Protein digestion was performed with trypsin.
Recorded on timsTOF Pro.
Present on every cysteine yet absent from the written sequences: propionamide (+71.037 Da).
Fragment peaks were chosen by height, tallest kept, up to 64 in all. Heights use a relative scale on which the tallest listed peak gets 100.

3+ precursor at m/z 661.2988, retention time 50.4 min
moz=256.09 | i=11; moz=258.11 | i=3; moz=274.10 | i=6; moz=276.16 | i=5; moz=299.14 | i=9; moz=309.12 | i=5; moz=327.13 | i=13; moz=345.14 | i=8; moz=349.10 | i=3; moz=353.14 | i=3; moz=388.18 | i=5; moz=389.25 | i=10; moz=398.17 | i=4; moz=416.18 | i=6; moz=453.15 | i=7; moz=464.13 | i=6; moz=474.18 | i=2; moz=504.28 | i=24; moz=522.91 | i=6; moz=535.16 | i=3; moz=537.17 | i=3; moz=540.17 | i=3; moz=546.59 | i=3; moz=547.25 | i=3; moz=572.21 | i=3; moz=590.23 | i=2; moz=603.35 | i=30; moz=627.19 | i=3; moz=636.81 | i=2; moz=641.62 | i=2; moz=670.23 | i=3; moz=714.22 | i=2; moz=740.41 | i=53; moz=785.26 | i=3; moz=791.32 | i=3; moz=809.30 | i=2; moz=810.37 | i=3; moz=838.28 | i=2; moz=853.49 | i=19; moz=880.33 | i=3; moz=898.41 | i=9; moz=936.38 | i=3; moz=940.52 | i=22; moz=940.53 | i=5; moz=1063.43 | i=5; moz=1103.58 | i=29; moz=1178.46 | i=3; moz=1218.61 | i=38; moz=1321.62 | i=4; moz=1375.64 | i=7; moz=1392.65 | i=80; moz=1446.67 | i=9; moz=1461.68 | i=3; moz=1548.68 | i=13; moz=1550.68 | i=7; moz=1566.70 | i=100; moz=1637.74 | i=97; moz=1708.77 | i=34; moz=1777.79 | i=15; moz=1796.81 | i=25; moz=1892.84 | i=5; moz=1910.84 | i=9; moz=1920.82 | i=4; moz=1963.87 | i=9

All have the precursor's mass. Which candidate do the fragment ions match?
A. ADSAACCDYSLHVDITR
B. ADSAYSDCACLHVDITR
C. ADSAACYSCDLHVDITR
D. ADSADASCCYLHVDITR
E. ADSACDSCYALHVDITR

Option A. Matches (b and y ions) = 19 for A, 13 for B, 16 for C, 12 for D and 12 for E.

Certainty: high
Assigned peaks: 276.16 = y2 | 389.25 = y3 | 504.28 = y4 | 603.35 = y5 | 740.41 = y6 | 853.49 = y7 | 940.52 = y8 | 1103.58 = y9 | 1218.61 = y10 | 1392.65 = y11 | 1566.70 = y12 | 1637.74 = y13 | 1708.77 = y14 | 898.41 = y15++ | 1910.84 = y16 | 274.10 = b3 | 345.14 = b4 | 416.18 = b5 | 590.23 = b6 | 1375.64 = y11-NH3 | 1548.68 = y12-H2O | 810.37 = y13-H2O++ | 1777.79 = y15-H2O | 1892.84 = y16-H2O | 256.09 = b3-H2O | 327.13 = b4-H2O | 572.21 = b6-H2O | 388.18 = a5 | 349.10 = CC internal | 453.15 = CDY internal | 464.13 = CCD internal | 535.16 = ACCD internal | 627.19 = CCDY internal